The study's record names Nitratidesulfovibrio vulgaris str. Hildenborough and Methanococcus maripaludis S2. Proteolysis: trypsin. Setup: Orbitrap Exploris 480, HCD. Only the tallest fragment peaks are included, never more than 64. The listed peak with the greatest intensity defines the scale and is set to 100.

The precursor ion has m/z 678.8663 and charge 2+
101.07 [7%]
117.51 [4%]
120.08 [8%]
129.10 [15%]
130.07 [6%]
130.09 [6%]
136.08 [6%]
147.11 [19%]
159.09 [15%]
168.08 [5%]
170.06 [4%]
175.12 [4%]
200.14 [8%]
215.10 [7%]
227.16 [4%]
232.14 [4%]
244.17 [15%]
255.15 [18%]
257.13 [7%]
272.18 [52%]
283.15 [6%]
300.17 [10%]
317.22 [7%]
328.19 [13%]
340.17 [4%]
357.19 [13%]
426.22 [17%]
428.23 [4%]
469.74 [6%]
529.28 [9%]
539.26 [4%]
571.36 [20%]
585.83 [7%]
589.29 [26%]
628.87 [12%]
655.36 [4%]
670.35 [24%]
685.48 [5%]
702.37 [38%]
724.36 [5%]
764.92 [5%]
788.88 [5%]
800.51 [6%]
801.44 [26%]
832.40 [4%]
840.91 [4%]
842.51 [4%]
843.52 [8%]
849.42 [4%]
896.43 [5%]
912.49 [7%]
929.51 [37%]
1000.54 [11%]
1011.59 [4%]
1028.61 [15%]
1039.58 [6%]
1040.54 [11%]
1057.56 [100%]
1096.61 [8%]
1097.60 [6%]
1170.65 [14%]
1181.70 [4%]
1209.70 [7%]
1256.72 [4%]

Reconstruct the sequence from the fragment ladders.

The precursor at m/z 678.8663 with charge 2+ has a neutral mass of 1355.718 Da.

Starting from water plus a proton (19.018), the y series reads from the C-terminus:
y1 175.12: +156.10 = R
y2 232.14: +57.02 = G
y4 426.22: +194.08 = a gap that could be G + H
y5 589.29: +163.07 = Y
y6 702.37: +113.08 = L/I
y7 801.44: +99.07 = V
y8 929.51: +128.07 = Q
y9 1000.54: +71.03 = A
y10 1057.56: +57.02 = G
y11 1170.65: +113.09 = L/I
Final y -> MH+: 186.08 = W

The b series goes from the N-terminus, and its starting value is a proton (1.007):
b2 300.17: +299.16 = a gap that could be L/I + W
b3 357.19: +57.02 = G
b4 428.23: +71.04 = A
b6 655.36: +227.13 = a gap that could be A + R, or L/I + N, or Q + V

What the steps support is WLGAQVLY[194.08]GR; they leave the rest open. Leu and Ile weigh the same, so both are written L.

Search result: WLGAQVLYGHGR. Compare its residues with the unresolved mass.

- GH: calculated 194.080, observed 194.08
Peptide mass: 1355.710 Da (calculated).

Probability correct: 99%
Peak identities:
101.07 → Imm-Q
136.08 → Imm-Y
159.09 → Imm-W
175.12 → y1
232.14 → y2
257.13 → internal-GAQ
272.18 → a2
300.17 → b2
357.19 → b3
426.22 → y4
428.23 → b4
529.28 → y10++
539.26 → b5-NH3
585.83 → y11++
589.29 → y5
655.36 → b6
670.35 → p-NH3++
702.37 → y6
801.44 → y7
912.49 → y8-NH3
929.51 → y8
1000.54 → y9
1040.54 → y10-NH3
1057.56 → y10
1170.65 → y11
Probably co-isolated: VDIVEDRVLGLK/2 at m/z 678.40, with y1 147.11, b2 215.10, y3 317.22, b3 328.19, y7 800.51, y9 1028.61, b9 1039.58, b10 1096.61, b11 1209.70, y11 1256.72